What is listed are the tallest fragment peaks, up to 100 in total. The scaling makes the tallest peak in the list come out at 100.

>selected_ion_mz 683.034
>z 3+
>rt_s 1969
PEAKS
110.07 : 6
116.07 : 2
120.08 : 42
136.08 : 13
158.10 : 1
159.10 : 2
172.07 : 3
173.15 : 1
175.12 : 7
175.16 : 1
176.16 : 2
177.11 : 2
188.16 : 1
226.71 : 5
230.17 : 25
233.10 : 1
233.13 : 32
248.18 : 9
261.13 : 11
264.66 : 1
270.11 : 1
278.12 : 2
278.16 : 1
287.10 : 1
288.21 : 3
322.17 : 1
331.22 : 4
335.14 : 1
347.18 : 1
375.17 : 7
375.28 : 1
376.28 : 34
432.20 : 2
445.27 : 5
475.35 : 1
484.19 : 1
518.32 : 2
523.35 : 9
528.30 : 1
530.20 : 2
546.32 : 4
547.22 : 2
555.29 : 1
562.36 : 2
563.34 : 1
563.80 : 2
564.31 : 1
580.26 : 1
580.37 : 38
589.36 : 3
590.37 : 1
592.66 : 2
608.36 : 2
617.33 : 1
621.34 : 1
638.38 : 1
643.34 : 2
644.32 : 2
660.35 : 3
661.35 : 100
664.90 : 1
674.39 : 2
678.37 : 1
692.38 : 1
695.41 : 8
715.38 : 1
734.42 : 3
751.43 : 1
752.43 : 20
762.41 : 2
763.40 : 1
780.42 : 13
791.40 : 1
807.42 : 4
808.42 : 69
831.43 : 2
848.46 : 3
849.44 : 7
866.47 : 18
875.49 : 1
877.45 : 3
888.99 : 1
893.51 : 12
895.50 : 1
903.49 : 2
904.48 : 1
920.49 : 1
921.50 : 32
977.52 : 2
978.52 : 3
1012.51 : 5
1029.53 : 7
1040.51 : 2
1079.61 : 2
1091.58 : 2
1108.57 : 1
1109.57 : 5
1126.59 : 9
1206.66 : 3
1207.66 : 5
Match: [TMT6plex]-TNTDFLPYNGDGFK[TMT6plex]
Estimated confidence: high, 99%
Chemical formula: C88[13C]8H141N19[15N]2O28; Explained intensity: 83%; Cleavages seen: 13 of 13
What each peak is: [(661.35, "b4"), (808.42, "b5"), (120.08, "imm(F)"), (580.37, "y3"), (376.28, "y1"), (921.50, "b6"), (233.13, "internal-PY-CO"), (230.17, "whole tag"), (752.43, "y5"), (866.47, "y6"), (780.42, "a5"), (136.08, "imm(Y)"), (893.51, "a6"), (261.13, "internal-PY"), (1126.59, "y8"), (523.35, "y2"), (695.41, "y4"), (1029.53, "y7"), (375.17, "internal-PYN"), (849.44, "y6-NH3"), (1012.51, "y7-NH3"), (1109.57, "y8-NH3"), (445.27, "b2"), (546.32, "b3"), (331.22, "b1"), (848.46, "y6-H2O"), (734.42, "y5-H2O"), (172.07, "internal-NG"), (643.34, "b4-H2O"), (547.22, "internal-PYNGD"), (518.32, "a3"), (432.20, "internal-PYNG"), (644.32, "b4-NH3"), (562.36, "y3-H2O"), (278.12, "internal-YN"), (903.49, "b6-H2O"), (563.80, "y8(2+)"), (528.30, "b3-H2O"), (555.29, "y8-NH3(2+)"), (563.34, "y3-NH3"), (287.10, "internal-NGD"), (904.48, "b6-H2O isotope"), (335.14, "internal-YNG")]

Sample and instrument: Biological source: Arabidopsis thaliana. Sample conditions: material: whole seedlings. The protease here was trypsin. Fragmentation by HCD; spectra measured on Q Exactive.